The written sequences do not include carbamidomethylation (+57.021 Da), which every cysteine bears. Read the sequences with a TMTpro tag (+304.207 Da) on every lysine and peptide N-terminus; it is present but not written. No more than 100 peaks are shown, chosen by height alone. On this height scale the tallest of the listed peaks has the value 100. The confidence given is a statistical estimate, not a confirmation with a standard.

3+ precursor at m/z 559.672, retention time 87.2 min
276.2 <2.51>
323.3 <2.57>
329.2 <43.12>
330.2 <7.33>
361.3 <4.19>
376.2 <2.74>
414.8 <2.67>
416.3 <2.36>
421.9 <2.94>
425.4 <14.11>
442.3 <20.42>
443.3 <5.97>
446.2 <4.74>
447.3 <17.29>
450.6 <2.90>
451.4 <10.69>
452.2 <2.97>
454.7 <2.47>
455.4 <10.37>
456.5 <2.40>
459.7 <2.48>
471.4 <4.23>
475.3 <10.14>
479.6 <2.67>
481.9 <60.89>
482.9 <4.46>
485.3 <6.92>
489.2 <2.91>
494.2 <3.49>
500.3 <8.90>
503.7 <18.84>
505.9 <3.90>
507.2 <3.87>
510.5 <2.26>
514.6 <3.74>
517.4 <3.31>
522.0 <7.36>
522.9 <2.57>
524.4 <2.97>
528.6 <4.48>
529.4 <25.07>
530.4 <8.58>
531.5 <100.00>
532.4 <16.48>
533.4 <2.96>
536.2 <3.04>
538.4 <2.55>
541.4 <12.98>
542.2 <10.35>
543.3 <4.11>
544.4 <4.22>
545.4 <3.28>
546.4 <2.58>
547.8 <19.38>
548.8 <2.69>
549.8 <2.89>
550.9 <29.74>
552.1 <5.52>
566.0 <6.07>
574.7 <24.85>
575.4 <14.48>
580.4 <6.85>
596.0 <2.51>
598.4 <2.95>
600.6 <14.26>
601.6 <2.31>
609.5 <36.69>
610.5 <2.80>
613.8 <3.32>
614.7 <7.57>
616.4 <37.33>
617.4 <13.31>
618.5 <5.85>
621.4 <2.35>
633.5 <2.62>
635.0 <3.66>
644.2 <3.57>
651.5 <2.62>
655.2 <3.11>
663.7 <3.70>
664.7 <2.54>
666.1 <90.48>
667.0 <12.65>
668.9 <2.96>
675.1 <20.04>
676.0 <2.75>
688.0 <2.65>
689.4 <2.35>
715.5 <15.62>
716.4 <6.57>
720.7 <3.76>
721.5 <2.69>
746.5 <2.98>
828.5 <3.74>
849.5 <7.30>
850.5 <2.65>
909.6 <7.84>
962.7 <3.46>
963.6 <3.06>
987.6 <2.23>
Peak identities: y3 +PGR 329.2, y4 +L 442.3, y5 +S 529.4, y6 +S 616.4, y7 +V 715.5, y8 +L 828.5, b2 +VA 475.3, b4 +VF 721.5, b5 +Q 849.5, b6 +L 962.7, b6^2 481.9, b7^2 +V 531.5, b10^2 +SSL 675.1, b9-H2O^2 609.5, b10-H2O^2 666.1, a2 447.3, b5^2 or y4-NH3 425.4, y4 iso1 443.3, y5 iso1 530.4, y6 iso1 617.4, y7 iso1 716.4, b5 iso1 850.5
Best hit: VAVFQLVSSLPGR
Confidence: 99%
Runners-up: none in contention
PTMs: only the fixed ones | Calculated mass: 1675.9946 Da | Intensity explained: 56% | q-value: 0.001 | Neutral mass: 1675.994 Da

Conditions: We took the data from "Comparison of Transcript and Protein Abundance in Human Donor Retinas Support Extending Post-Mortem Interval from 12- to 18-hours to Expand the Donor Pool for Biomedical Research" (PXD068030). Sample: Homo sapiens. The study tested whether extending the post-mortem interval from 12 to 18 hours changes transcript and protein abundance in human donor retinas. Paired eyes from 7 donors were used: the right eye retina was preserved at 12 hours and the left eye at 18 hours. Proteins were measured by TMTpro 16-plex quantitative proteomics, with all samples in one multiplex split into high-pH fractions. Sample conditions: material: retina (macular punch inferior to fovea); mixed in multiplex: post-mortem interval 12 h and 18 h, 7 donors; fraction: high pH fraction 40% acetonitrile. Protein cleavage by trypsin. Recorded with CID fragmentation (instrument: Orbitrap Eclipse). Expect fragment mass errors of up to 0.5 m/z.